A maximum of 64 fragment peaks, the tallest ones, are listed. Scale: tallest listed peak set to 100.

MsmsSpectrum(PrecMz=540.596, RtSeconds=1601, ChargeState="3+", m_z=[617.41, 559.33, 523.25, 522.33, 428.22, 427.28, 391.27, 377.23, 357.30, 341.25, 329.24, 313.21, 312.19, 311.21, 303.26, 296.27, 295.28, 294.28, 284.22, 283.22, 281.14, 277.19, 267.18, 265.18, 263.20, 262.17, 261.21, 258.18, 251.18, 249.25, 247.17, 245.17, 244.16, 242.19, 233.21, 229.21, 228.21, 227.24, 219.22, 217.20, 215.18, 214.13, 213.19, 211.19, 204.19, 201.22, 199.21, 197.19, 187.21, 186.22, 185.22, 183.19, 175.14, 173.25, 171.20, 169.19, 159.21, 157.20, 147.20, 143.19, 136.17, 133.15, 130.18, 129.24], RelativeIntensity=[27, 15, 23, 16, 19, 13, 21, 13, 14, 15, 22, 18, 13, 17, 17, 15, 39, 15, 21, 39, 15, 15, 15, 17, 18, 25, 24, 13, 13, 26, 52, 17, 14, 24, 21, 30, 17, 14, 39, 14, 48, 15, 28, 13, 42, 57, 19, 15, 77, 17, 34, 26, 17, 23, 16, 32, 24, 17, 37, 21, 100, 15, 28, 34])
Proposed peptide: VDVTM[Oxidation]DNLHEFVGK, outside chance, 35%; another sequence or form, favoured, 65%
Labelled peaks:
129.24	y1-H2O
147.20	y1
187.21	a2
197.19	b2-H2O
204.19	y2
215.18	b2
303.26	y3

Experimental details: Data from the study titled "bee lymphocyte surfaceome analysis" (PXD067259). Organism of origin: Apis mellifera. Digestion enzyme: trypsin. Precursors were fragmented using HCD; instrument: Orbitrap Exploris 240. The fragment scans are low resolution (about ±0.5 m/z).